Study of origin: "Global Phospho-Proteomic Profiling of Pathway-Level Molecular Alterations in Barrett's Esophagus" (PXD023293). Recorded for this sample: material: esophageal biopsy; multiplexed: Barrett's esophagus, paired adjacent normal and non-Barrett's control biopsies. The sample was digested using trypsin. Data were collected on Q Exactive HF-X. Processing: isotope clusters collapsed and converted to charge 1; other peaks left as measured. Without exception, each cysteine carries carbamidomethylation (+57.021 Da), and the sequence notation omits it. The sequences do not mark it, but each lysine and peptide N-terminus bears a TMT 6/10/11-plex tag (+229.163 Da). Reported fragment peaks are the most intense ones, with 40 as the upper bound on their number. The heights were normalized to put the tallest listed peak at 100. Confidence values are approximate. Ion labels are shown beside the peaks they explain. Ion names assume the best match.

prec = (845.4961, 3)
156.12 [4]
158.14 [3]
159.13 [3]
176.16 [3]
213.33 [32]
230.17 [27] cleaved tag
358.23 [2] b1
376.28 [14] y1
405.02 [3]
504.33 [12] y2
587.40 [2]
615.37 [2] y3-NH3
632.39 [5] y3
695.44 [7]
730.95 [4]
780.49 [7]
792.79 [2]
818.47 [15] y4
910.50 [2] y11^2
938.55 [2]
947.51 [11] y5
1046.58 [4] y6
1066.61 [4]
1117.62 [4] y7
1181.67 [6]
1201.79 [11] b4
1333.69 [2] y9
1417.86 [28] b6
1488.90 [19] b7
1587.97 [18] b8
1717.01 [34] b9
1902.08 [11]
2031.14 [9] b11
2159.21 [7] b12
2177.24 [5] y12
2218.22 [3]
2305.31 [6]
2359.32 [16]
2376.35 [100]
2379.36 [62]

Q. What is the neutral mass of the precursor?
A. Multiplying (m/z − 1.00728) by 3 gives a neutral mass of 2533.466 Da.

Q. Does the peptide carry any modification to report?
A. No modification to report.

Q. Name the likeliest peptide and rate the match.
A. QKKESEAVEWQQK 99%

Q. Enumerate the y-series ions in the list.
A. y1, y2, y3, y4, y5, y6, y7, y9, y11 and y12.

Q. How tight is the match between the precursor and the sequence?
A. The theoretical m/z is 845.4965, which gives an error of -0.4 ppm.

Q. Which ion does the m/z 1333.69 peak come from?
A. m/z 1333.69 corresponds to y9, i.e. the last 9 residues (SEAVEWQQK), charge 1+.

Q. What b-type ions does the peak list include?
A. b1, b4, b6, b7, b8, b9, b11 and b12.